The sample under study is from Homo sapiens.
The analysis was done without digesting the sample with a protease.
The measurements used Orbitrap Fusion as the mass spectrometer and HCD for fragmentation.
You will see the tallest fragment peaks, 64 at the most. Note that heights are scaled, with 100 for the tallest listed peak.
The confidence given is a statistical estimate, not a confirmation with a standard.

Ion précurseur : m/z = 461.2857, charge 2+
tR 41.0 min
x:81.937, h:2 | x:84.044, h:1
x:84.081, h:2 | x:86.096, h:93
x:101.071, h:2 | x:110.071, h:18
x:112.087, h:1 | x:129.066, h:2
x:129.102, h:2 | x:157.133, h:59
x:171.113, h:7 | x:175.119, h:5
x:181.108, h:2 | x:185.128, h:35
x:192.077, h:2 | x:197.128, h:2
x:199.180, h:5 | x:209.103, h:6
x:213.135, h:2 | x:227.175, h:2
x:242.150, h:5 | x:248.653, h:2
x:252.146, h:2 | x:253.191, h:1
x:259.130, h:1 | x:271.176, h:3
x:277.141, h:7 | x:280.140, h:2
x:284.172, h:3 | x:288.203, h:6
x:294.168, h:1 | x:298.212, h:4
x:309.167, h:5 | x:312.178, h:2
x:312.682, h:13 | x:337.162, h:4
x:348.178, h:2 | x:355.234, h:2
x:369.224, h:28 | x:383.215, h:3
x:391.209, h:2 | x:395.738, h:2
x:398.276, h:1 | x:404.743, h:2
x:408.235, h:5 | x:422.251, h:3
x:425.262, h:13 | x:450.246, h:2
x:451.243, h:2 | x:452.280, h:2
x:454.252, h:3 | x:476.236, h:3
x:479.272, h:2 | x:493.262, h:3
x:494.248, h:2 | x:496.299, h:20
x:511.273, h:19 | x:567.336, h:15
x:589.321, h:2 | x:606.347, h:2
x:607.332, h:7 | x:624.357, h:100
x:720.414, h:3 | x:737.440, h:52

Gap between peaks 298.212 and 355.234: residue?
The gap comes to 57.022. The residue that fits is glycine (G), residue mass 57.021.

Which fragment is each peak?
- y2, 288.203
- y3, 425.262
- y4, 496.299
- y4++, 248.653
- y5, 567.336
- y5++, 284.172
- y6, 624.357
- y6++, 312.682
- y7, 737.440
- y7++, 369.224
- b2, 185.128
- b3, 298.212
- b4, 355.234
- b8++, 395.738
- y2-NH3, 271.176
- y3-NH3, 408.235
- y4-NH3, 479.272
- y6-NH3, 607.332
- y7-NH3, 720.414
- a2, 157.133
- p-H2O++, 452.280
- internal-GA-CO, 101.071
- internal-GA, 129.066
- internal-LG, 171.113
- internal-AH-CO, 181.108
- internal-LL-CO, 199.180
- internal-AH, 209.103
- internal-LL, 227.175
- internal-LGA, 242.150
- internal-AAH, 280.140
- internal-HR, 294.168
- internal-GAAH, 337.162
- imm. L/I, 86.096
- imm. H, 110.071
- imm. R-NH3, 112.087

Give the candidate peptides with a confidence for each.
ALLGAAHRL (prob. 99%)

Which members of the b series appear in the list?
b2, b3, b4 and b8.

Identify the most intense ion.
Identity of m/z 624.357: y6 - the last 6 residues (GAAHRL), charge 1+.

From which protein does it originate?
2-hydroxyacyl-CoA lyase 2 (ILVBL, A1L0T0), residues 28 to 36.

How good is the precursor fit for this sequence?
m/z (calc) = 461.2851; error = +1.4 ppm.